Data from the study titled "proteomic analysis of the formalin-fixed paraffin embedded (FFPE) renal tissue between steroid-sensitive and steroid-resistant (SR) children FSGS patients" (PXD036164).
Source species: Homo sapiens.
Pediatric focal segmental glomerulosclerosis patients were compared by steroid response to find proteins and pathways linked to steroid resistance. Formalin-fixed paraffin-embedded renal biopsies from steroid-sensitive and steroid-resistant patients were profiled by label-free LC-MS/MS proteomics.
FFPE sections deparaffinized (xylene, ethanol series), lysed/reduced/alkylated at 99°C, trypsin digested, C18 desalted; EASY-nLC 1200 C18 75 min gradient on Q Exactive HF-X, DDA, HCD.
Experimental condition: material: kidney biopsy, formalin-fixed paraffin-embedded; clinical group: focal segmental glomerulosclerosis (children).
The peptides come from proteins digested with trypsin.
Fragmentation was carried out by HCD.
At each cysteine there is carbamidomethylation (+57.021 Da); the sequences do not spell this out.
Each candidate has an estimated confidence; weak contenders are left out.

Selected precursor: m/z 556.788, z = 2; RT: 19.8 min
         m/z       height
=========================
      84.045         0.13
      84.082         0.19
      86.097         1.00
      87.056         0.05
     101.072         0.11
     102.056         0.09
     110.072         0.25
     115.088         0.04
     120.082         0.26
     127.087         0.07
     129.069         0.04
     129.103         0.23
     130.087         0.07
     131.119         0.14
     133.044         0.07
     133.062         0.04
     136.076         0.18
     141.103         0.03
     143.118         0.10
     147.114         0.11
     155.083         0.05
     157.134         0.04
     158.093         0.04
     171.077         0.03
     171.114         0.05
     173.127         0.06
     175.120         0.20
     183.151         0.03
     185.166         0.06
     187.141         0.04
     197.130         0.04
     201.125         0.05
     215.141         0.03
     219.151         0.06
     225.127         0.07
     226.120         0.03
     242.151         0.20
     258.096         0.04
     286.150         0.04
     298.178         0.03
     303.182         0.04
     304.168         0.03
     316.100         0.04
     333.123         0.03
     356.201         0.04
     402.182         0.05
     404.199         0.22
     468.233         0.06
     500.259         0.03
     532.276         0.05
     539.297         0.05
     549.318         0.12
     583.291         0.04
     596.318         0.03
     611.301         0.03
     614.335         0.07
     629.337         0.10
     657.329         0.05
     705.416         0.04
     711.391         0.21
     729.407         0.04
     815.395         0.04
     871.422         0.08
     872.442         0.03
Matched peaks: y1 147.114; y3 404.199; y5 614.335; y6 711.391; y6^2 356.201; y7 871.422; b2 242.151; b3 402.182; y1-H2O 129.103; y1-NH3 130.087; y4-NH3 500.259; b2-NH3 225.127; internal CPPL 468.233; Q-NH3 immonium 84.045; K-NH3 immonium 84.082; L/I immonium 86.097; Q immonium 101.072; C(cam) immonium 133.044
Putative IDs:
  LQCPPLPCK (confidence 0.99)
PTMs: only the fixed ones | Formula: C48H81N13O13S2 | Calculated mass: 1111.5518 Da | Bond coverage: 5 of 8 | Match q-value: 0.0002 | From protein: Kielin/chordin-like protein (KCP, Q6ZWJ8) | Location: 937-945 | Order not shown by the fragments: L1-Q2, P5-L6, P7-C8